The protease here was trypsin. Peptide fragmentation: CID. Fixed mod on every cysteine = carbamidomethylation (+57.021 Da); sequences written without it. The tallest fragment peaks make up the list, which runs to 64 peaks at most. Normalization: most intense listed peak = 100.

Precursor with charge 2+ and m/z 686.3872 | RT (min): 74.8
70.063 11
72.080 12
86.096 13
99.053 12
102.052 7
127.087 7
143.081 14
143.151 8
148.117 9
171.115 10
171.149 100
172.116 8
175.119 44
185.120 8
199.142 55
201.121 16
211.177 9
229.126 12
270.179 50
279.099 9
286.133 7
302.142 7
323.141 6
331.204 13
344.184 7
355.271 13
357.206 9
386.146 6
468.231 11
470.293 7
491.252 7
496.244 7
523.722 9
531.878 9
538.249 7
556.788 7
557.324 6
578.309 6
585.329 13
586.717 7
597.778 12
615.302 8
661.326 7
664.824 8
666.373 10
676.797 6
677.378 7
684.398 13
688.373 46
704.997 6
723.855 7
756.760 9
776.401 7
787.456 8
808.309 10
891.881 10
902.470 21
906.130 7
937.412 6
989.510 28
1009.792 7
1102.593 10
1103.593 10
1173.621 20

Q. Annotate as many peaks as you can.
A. y(1) +R = 175.119, y(6) = 688.373, y(7) +V = 787.456, y(8) +D = 902.470, y(9) +S = 989.510, y(10) +L = 1102.593, y(11) +A = 1173.621, b(2) +VV = 199.142, b(3) +A = 270.179, b(5) +LS = 470.293, b(6) +D = 585.329, b(7) +V = 684.398, y(11)-H2O(2+) = 578.309, b(7)-H2O = 666.373, a(2) = 171.149, a(6) = 557.324, p-H2O(2+) = 677.378, int(LS) = 201.121, Imm-P = 70.063, Imm-V = 72.080, Imm-L/I = 86.096, y(10)+i = 1103.593

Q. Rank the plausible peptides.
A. VVALSDVPVMSVR
Certainty: confident, 99%
Alternative assignments: -

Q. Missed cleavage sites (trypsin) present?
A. None were missed.